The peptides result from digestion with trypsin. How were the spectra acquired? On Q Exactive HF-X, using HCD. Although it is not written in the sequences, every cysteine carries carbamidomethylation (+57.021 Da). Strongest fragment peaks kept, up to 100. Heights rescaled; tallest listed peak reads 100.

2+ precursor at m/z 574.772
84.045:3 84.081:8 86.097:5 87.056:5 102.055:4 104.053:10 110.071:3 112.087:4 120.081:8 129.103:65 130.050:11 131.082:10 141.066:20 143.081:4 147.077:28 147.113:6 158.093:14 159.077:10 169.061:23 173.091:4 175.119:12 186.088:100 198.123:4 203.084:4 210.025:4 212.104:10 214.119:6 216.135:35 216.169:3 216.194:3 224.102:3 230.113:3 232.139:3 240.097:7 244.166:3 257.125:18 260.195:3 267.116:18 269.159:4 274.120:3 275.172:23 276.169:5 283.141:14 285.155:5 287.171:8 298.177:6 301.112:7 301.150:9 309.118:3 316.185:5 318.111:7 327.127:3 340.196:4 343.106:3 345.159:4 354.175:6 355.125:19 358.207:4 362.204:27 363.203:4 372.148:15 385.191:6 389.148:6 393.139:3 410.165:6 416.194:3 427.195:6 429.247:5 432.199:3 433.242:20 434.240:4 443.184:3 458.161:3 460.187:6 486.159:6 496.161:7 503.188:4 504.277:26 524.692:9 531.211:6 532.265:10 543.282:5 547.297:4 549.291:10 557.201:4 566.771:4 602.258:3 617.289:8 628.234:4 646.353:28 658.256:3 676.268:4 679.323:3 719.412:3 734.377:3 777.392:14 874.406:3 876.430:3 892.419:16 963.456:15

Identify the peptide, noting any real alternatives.
ANADMAAAASKQ
Match confidence: 99%

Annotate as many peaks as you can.
147.077 y1, 275.172 y2, 362.204 y3, 433.242 y4, 504.277 y5, 646.353 y7, 777.392 y8, 892.419 y9, 963.456 y10, 186.088 b2, 257.125 b3, 372.148 b4, 503.188 b5, 130.050 y1-NH3, 874.406 y9-H2O, 169.061 b2-NH3, 240.097 b3-NH3, 355.125 b4-NH3, 557.201 b6-NH3, 628.234 b7-NH3, 158.093 a2, 131.082 int. AS-CO, 141.066 int. AS-H2O, 143.081 int. AA, 159.077 int. AS, 198.123 int. SK-H2O, 203.084 int. MA, 212.104 int. AAS-H2O, 214.119 int. AAA, 216.135 int. SK, 230.113 int. AAS, 269.159 int. ASK-H2O, 274.120 int. MAA, 285.155 int. AAAA, 287.171 int. ASK, 301.112 int. NAD, 301.150 int. AAAS, 318.111 int. ADM, 345.159 int. MAAA, 358.207 int. AASK, 389.148 int. ADMA, 84.045 immonium Q-NH3, 84.081 immonium K-NH3, 87.056 immonium N, 104.053 immonium M